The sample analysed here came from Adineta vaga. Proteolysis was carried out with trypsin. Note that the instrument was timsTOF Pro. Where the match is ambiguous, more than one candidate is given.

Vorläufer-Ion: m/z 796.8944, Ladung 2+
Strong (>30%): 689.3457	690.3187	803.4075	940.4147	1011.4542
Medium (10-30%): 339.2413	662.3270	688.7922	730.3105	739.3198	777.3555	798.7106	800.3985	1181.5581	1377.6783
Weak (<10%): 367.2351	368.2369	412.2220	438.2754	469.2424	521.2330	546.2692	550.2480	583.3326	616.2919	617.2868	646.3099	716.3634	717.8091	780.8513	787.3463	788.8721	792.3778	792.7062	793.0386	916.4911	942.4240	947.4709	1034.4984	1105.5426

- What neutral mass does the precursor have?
  1591.774 Da; that is (m/z − 1.00728) times 2.

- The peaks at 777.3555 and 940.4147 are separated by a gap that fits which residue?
  A difference of 163.0592 is observed; it matches tyrosine (Y), residue mass 163.0633.

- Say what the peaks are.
  662.3270 → y5
777.3555 → y6 +D
940.4147 → y7 +Y
1011.4542 → y8 +A
1181.5581 → y10 +GI
1377.6783 → y12 +PV
689.3457 → y12²⁺
412.2220 → b4
469.2424 → b5 +G
367.2351 → internal-PVGI
438.2754 → internal-PVGIA

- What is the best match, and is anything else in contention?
  SQPVGIAYDWVSDR, probability 99%